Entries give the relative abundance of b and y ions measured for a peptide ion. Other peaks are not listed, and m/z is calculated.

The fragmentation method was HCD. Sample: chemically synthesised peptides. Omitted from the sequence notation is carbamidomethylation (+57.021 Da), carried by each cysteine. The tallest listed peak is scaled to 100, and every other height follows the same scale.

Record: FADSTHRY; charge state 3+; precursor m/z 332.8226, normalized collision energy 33
<peaks>
  182.081 <3> <y1>
  219.113 <4> <b2>
  238.124 <44> <y3++>
  288.648 <28> <y4++>
  332.164 <24> <y5++>
  338.182 <46> <y2>
  389.678 <21> <y6++>
  425.196 <7> <y7++>
  475.241 <100> <y3>
  576.289 <57> <y4>
  663.321 <74> <y5>
  778.348 <37> <y6>
</peaks>

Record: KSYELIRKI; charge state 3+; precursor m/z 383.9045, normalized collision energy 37
<peaks>
  132.102 <8> <y1>
  216.134 <3> <b2>
  260.197 <20> <y2>
  265.195 <2> <y4++>
  321.737 <4> <y5++>
  379.198 <7> <b3>
  386.258 <2> <y6++>
  416.298 <62> <y3>
  445.758 <2> <b7++>
  467.790 <3> <y7++>
  508.240 <4> <b4>
  529.382 <100> <y4>
  642.466 <83> <y5>
  771.509 <98> <y6>
  890.509 <11> <b7>
  934.572 <5> <y7>
</peaks>

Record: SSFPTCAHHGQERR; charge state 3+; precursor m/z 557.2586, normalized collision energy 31
<peaks>
  175.071 <5> <b2>
  175.119 <4> <y1>
  460.234 <1> <y7++>
  495.752 <2> <y8++>
  575.768 <5> <y9++>
  626.292 <14> <y10++>
  674.818 <100> <y11++>
  748.352 <14> <y12++>
  791.868 <1> <y13++>
</peaks>

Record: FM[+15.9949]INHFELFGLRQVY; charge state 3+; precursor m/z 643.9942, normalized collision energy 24
<peaks>
  182.081 <100> <y1>
  281.150 <10> <y2>
  295.111 <21> <b2>
  330.152 <4> <b5++>
  339.700 <2> <y5++>
  368.211 <7> <y6++>
  403.686 <11> <b6++>
  408.195 <3> <b3>
  409.208 <3> <y3>
  441.745 <34> <y7++>
  468.208 <58> <b7++>
  498.287 <6> <y8++>
  522.238 <1> <b4>
  524.750 <52> <b8++>
  565.309 <16> <y4>
  598.284 <17> <b9++>
  626.795 <11> <b10++>
  636.343 <1> <y10++>
  659.297 <7> <b5>
  678.393 <14> <y5>
  683.337 <2> <b11++>
  704.872 <2> <y11++>
  735.415 <74> <y6>
  761.387 <7> <b12++>
  761.894 <11> <y12++>
  806.365 <2> <b6>
  818.436 <25> <y13++>
  825.417 <44> <b13++>
  874.951 <79> <b14++>
  882.483 <36> <y7>
  891.953 <7> <y14++>
  935.408 <18> <b7>
  995.567 <9> <y8>
  1048.492 <26> <b8>
  1124.610 <3> <y9>
  1195.560 <2> <b9>
  1252.582 <2> <b10>
</peaks>

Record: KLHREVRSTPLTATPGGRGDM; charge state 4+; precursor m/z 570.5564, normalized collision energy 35
<peaks>
  127.087 <4> <b3+++>
  150.058 <3> <y1>
  242.186 <5> <b2>
  345.155 <81> <y7++>
  369.884 <2> <b9+++>
  395.679 <6> <y8++>
  402.235 <4> <b10+++>
  439.930 <4> <b11+++>
  473.612 <7> <b12+++>
  497.291 <2> <b13+++>
  530.974 <4> <b14+++>
  535.229 <4> <y5>
  538.264 <3> <y11++>
  554.323 <7> <b9++>
  592.251 <38> <y6>
  602.849 <1> <b10++>
  659.391 <30> <b11++>
  664.389 <3> <b5>
  689.304 <100> <y7>
  709.915 <31> <b12++>
  745.434 <48> <b13++>
  790.351 <5> <y8>
  795.957 <11> <b14++>
  861.388 <3> <y9>
</peaks>

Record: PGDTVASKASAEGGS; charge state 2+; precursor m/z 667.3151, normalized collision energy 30
<peaks>
  106.050 <14> <y1>
  155.081 <19> <b2>
  163.071 <11> <y2>
  220.093 <6> <y3>
  270.108 <83> <b3>
  349.135 <11> <y4>
  371.156 <44> <b4>
  420.173 <6> <y5>
  470.225 <39> <b5>
  482.241 <6> <y11++>
  507.205 <6> <y6>
  541.262 <25> <b6>
  557.772 <8> <b12++>
  578.242 <8> <y7>
  586.283 <14> <b13++>
  614.794 <17> <b14++>
  628.294 <11> <b7>
  706.337 <19> <y8>
  756.389 <11> <b8>
  793.369 <39> <y9>
  827.426 <11> <b9>
  864.406 <100> <y10>
  914.458 <11> <b10>
  963.474 <25> <y11>
  985.495 <17> <b11>
  1064.522 <14> <y12>
  1114.537 <14> <b12>
  1179.549 <14> <y13>
  1236.570 <19> <y14>
</peaks>

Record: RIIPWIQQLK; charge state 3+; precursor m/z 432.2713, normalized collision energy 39
<peaks>
  147.113 <27> <y1>
  260.197 <17> <y2>
  270.192 <30> <b2>
  383.277 <100> <b3>
  388.255 <7> <y3>
  480.329 <6> <b4>
  516.314 <13> <y4>
  629.398 <17> <y5>
  666.409 <30> <b5>
  815.477 <6> <y6>
</peaks>